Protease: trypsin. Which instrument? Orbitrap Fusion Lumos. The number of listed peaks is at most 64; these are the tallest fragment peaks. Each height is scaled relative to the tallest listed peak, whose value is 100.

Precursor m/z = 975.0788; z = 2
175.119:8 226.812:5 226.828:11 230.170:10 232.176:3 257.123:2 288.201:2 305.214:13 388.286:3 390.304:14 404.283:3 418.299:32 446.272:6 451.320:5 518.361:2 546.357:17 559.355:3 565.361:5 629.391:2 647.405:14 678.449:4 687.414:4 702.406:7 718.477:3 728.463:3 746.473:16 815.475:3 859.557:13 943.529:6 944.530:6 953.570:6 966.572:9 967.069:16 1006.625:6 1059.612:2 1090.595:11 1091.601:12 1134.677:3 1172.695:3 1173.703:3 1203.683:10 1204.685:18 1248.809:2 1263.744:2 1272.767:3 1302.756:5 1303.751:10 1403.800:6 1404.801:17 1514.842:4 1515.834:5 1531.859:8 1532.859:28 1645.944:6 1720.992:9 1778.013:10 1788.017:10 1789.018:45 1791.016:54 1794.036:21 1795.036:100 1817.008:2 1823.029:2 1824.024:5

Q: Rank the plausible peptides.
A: (tmtpro)-LQTVLFQQQLGTLR
Estimated probability: 99%

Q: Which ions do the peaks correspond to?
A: 175.119 y1 | 288.201 y2 | 305.214 whole tag | 390.304 a1 | 418.299 b1 | 446.272 y4 | 518.361 a2 | 546.357 b2 | 559.355 y5 | 629.391 b3-18 | 647.405 b3 | 687.414 y6 | 702.406 y12(2+) | 718.477 a4 | 728.463 b4-18 | 746.473 b4 | 815.475 y7 | 859.557 b5 | 943.529 y8 | 944.530 y8 13C | 966.572 prec-17(2+) | 967.069 prec-17(2+) 13C | 1006.625 b6 | 1090.595 y9 | 1091.601 y9 13C | 1134.677 b7 | 1203.683 y10 | 1302.756 y11 | 1403.800 y12 | 1514.842 y13-17 | 1515.834 y13-17 13C | 1531.859 y13

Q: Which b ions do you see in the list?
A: b1, b2, b3, b4, b5, b6 and b7.

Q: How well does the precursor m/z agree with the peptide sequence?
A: The deviation from the calculated m/z of 975.0788 is 0.0 ppm.

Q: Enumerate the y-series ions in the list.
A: y1, y2, y4, y5, y6, y7, y8, y9, y10, y11, y12 and y13.

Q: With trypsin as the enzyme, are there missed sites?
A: None present.